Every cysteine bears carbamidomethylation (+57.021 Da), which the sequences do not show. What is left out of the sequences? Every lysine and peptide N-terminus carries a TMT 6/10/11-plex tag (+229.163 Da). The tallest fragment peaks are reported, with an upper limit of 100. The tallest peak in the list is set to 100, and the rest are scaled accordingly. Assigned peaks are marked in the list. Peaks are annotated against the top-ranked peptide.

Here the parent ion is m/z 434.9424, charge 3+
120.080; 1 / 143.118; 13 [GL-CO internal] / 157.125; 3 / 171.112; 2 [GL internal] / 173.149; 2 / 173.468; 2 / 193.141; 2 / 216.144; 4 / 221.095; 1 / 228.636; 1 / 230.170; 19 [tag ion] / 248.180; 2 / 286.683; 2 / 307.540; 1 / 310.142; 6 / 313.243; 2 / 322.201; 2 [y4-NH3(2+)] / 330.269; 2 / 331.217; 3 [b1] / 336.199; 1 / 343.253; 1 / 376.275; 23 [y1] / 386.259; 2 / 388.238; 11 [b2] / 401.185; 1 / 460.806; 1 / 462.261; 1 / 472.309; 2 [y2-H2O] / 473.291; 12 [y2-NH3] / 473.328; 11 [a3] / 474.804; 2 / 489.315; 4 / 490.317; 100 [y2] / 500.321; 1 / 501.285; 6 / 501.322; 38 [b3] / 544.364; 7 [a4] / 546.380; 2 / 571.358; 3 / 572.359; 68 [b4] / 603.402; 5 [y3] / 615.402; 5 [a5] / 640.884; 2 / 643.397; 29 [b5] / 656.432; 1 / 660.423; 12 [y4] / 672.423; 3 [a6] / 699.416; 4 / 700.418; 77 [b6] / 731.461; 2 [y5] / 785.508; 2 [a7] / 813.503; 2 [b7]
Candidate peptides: {"TGLAAGINK": "99%"}
Mods: only the fixed ones; Molecular formula: C52[13C]8H105N13[15N]2O16; Calculated mass: 1301.8073 Da; Matched intensity: 87%; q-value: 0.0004; Source protein: 60S ribosomal protein L36 (CTHT_0066200, G0SGG0); Residues: 11-19; Protein's organism: Chaetomium thermophilum; Neutral mass: 1301.805 Da

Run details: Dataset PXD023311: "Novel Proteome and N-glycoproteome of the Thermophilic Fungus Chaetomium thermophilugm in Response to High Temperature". Sample: Thermochaetoides thermophila. Peptides were generated by digestion with trypsin. Peptides were fragmented with HCD and the spectra were recorded on Q Exactive Plus.